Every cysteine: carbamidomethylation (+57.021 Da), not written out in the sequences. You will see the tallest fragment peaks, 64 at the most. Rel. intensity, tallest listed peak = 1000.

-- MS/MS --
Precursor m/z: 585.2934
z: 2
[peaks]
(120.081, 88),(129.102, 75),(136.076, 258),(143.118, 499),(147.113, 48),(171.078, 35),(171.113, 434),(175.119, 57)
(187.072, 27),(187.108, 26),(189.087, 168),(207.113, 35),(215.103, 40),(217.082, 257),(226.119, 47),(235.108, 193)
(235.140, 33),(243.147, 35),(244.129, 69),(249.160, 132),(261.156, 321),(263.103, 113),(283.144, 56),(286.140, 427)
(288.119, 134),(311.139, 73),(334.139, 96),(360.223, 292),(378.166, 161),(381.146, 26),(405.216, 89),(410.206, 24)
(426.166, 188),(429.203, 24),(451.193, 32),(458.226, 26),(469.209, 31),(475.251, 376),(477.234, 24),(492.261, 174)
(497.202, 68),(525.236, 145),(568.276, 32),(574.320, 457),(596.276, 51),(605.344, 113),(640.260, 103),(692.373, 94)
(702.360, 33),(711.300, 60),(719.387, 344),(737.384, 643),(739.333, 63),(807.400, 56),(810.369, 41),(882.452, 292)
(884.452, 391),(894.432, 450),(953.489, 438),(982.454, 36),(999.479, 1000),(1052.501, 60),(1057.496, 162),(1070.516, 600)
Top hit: VADFYVDVNK
ID confidence: almost certain
Protein match: SID1 transmembrane family member 1-like isoform X1 (LOC113502501, A0A7E5WGR4)
Neutral mass: 1168.572 Da
Order not fixed by the main ion series: none
What each peak is: 120.081 = imm. F; 129.102 = y(1)-H2O; 136.076 = imm. Y; 143.118 = a(2); 147.113 = y(1); 171.113 = b(2); 187.072 = int. AD; 187.108 = int. VD-CO; 215.103 = int. VD; 235.108 = int. DF-CO; 243.147 = y(2)-H2O; 244.129 = y(2)-NH3; 261.156 = y(2); 263.103 = int. DF; 283.144 = int. FY-CO; 286.140 = b(3); 311.139 = int. FY; 334.139 = int. ADF; 360.223 = y(3); 378.166 = int. YVD; 410.206 = int. FYV; 426.166 = int. DFY; 458.226 = y(4)-NH3; 475.251 = y(4); 477.234 = int. YVDV; 497.202 = int. ADFY; 525.236 = int. DFYV; 568.276 = a(5); 574.320 = y(5); 596.276 = b(5); 737.384 = y(6); 810.369 = b(7); 884.452 = y(7); 982.454 = y(8)-NH3; 999.479 = y(8); 1052.501 = y(9)-H2O; 1070.516 = y(9)

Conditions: Species listed for the study: Spodoptera frugiperda and Trichoplusia ni. The sample: strain: High Five; material: cells; extract: tryptic peptides, high pH reversed-phase prefractionated; method: MaxQuant Andromeda peak list, HCD FTMS. Proteins were proteolysed with trypsin. Processing: isotope clusters collapsed and converted to charge 1; other peaks left as measured.